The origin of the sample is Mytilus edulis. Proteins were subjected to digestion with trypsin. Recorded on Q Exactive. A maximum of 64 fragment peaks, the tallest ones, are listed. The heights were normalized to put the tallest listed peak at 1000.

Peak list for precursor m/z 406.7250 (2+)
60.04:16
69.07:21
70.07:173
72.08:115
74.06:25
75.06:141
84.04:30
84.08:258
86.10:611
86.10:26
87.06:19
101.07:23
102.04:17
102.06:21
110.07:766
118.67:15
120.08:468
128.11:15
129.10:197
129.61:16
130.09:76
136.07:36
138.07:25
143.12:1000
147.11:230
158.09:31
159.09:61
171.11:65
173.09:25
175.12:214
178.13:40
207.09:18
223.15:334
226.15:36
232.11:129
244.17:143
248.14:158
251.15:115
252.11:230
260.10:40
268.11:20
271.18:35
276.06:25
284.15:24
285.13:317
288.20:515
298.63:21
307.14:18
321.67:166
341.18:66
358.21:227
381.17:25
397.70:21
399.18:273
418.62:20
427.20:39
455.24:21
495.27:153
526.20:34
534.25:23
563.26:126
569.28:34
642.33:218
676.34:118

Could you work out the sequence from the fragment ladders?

The neutral mass of the precursor (m/z 406.7250, 2+) is 811.435 Da.

Stepping through the y ions from the C-terminus, beginning from water plus a proton (19.018):
y1 147.11: +128.09 = K
y2 244.17: +97.06 = P
y3 358.21: +114.04 = N
y4 495.27: +137.06 = H
y5 642.33: +147.06 = F
Whole peptide (MH+) minus the last y ion: 170.11 = possibly A + V, or G + L/I (order not shown)

From a start of one proton (1.007), the b ions read from the N-terminal end:
b2 171.11: +170.10 = possibly A + V, or G + L/I (order not shown)
b4 455.24: +284.13 = possibly F + H (order not shown)
b5 569.28: +114.04 = N
From the final b ion to the whole peptide (MH+ minus water): 225.15 = possibly K + P (order not shown)

Sequence with mass gaps: {170.10}FHNPK.

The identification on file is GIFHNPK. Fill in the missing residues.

The gap of 170.10 is GI, calculated 170.106.
Peptide mass: 811.434 Da (calculated).

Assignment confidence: 0.99
What each peak is: 70.07 (imm(P)), 84.08 (imm(K-17)), 86.10 (imm(L/I)), 87.06 (imm(N)), 110.07 (imm(H)), 120.08 (imm(F)), 129.10 (y1-18), 130.09 (y1-17), 143.12 (a2), 147.11 (y1), 171.11 (b2), 226.15 (y2-18), 244.17 (y2), 248.14 (y4(2+)), 252.11 (internal HN), 285.13 (internal FH), 321.67 (y5(2+)), 341.18 (y3-17), 358.21 (y3), 399.18 (internal FHN), 455.24 (b4), 495.27 (y4), 569.28 (b5), 642.33 (y5)